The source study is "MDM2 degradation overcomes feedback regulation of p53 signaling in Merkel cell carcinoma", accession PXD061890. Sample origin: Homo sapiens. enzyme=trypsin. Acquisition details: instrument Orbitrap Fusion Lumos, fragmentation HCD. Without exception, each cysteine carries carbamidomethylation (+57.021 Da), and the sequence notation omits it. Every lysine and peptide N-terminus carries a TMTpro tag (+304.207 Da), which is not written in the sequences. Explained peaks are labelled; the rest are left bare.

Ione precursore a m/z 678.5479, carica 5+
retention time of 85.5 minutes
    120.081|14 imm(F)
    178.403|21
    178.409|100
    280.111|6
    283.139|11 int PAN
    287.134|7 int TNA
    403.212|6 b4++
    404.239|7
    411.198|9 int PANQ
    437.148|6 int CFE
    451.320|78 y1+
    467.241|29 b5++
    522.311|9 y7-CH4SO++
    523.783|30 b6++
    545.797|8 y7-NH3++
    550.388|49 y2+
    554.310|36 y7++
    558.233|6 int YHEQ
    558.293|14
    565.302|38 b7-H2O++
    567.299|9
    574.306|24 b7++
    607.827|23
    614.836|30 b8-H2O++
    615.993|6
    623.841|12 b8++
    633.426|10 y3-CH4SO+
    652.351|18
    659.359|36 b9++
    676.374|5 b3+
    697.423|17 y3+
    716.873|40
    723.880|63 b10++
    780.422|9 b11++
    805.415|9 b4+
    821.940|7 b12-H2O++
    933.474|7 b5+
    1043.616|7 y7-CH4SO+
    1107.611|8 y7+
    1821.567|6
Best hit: AYHEQLTVAEITNACFEPANQM[Oxidation]VK
Posterior probability: 99%
Molecular formula: C136[13C]14H236N34[15N]4O46S2
Calculated monoisotopic mass: 3387.7088 Da
Matched intensity: 70%
Bonds covered: 13 of 23
Species: Homo sapiens
Observed mass: 3387.703 Da
Order not shown by the fragments: A1-H3, T12-E17, P18-Q21